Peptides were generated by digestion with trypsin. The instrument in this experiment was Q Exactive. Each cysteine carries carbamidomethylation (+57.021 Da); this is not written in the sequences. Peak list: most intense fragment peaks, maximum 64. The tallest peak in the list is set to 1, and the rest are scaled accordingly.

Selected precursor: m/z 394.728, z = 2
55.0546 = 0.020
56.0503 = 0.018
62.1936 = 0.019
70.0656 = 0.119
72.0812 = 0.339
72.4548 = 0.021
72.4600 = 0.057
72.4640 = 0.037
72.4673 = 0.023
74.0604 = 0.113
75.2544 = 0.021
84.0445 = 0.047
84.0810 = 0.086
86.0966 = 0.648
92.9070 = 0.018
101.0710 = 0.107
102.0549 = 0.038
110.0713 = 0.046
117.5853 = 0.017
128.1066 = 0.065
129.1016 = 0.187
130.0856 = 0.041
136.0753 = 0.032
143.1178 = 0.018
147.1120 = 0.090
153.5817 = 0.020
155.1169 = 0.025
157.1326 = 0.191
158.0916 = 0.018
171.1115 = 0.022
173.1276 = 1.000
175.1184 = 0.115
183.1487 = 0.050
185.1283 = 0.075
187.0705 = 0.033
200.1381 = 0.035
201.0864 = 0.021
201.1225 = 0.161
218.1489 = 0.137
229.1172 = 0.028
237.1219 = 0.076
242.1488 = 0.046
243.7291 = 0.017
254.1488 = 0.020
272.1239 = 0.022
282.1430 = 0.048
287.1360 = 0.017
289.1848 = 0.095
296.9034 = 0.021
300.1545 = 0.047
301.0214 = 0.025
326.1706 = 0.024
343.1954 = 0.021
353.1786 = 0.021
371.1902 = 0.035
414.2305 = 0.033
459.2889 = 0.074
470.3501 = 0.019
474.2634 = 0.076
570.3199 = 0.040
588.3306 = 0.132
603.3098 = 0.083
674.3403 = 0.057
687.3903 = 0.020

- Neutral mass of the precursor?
  787.441 Da = 2 × (m/z − 1.00728).

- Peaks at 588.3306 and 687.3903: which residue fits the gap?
  For a gap of 99.0597, the match is valine (V), with residue mass 99.0684.

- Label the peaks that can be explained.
  147.1120 → y1
218.1489 → y2
289.1848 → y3
459.2889 → y5
588.3306 → y6
687.3903 → y7
201.1225 → b2
129.1016 → y1-H2O
130.0856 → y1-NH3
200.1381 → y2-H2O
570.3199 → y6-H2O
74.0604 → a1
173.1276 → a2
143.1178 → GL-CO internal
157.1326 → LA-CO internal
171.1115 → GL internal
185.1283 → LA internal
187.0705 → EG internal
229.1172 → VE internal
242.1488 → GLA internal
282.1430 → EGL-H2O internal
300.1545 → EGL internal
371.1902 → EGLA internal
72.0812 → immonium V
84.0445 → immonium E-H2O
84.0810 → immonium K-NH3
86.0966 → immonium L/I
102.0549 → immonium E

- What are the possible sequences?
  {"TVEGLAAK": "secure"}

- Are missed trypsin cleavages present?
  The peptide contains none.